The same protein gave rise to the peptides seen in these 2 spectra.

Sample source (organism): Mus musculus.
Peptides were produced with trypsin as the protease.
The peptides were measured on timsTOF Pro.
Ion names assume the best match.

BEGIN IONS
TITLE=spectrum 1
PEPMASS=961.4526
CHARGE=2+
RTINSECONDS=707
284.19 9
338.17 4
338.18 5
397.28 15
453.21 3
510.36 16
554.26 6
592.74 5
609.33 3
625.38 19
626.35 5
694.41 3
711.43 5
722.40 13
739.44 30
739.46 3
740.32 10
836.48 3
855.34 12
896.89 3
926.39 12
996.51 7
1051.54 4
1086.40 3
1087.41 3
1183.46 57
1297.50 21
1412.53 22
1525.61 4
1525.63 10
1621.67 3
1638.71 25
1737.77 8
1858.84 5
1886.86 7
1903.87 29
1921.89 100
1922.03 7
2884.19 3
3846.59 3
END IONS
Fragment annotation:
338.18	y2
453.21	y3
554.26	y4
740.32	y5
855.34	y6
926.39	y7
1086.40	y8
1183.46	y9
1297.50	y10
1412.53	y11
1525.63	y12
1638.71	y13
1737.77	y14
284.19	b3
397.28	b4
510.36	b5
625.38	b6
739.44	b7
836.48	b8
996.51	b9
1621.67	y13-NH3
722.40	b7-NH3
711.43	a7
1921.89	parent
1087.41	y8 iso1
Assignment: ALVLLDNPC[Carbamidomethyl]ADE[Carbamidomethyl]TDYR
Est. probability: 0.90
Close rivals: none

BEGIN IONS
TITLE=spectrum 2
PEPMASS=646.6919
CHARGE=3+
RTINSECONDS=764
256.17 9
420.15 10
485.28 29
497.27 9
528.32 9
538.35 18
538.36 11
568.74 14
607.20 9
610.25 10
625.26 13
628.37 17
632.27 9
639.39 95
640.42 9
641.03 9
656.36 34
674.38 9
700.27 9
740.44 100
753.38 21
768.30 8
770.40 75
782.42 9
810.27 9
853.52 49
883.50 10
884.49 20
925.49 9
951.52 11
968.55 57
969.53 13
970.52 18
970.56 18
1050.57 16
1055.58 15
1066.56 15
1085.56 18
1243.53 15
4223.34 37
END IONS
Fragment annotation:
538.35	y4
639.39	y5
740.44	y6
853.52	y7
968.55	y8
1055.58	y9
656.36	b6
770.40	b7
883.50	b8
970.52	b9
1085.56	b10
951.52	y8-NH3
782.42	y14-H2O^2+
753.38	b7-NH3
628.37	a6
641.03	parent-NH3^3+
969.53	parent^2+
Assignment: KVEGLENLSN[Deamidated]LTTLHLR
Est. probability: 0.99
Close rivals: none

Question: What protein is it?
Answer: Leucine-rich repeat-containing protein 23 (Lrrc23, O35125).

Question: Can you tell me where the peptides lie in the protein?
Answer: KVEGLENLSNLTTLHLR (211-227), ALVLLDNPCADETDYR (271-286).

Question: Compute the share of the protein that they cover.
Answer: That is 33 of 340 residues, so 10%.